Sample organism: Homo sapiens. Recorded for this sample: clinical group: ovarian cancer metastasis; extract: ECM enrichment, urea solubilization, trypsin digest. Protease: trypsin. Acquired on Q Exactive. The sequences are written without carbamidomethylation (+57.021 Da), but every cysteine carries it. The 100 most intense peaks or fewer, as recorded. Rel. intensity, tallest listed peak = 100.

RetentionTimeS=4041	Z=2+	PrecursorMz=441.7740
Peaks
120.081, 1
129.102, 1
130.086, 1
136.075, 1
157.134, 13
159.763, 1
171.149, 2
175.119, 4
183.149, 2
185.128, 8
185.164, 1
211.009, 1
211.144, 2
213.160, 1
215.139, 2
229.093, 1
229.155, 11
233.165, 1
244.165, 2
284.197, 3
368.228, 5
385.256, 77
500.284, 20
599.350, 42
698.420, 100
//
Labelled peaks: {"698.420": "y6", "385.256": "y3", "599.350": "y5", "500.284": "y4", "157.134": "a2", "185.128": "b2", "368.228": "y3-17", "175.119": "y1", "284.197": "b3", "211.144": "internal PL", "183.149": "internal PL-28", "185.164": "internal IV-28", "213.160": "internal IV"}
Best candidate: AIVVDPLR
Assignment confidence: very strong, 99%
Theoretical neutral mass: 881.5335 Da
Precursor error: -0.0 ppm
Explained intensity: 93%
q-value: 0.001
Source protein: Prolow-density lipoprotein receptor-related protein 1 (LRP1, Q07954)
Organism: Homo sapiens
Peptide ends: one end was not made by the enzyme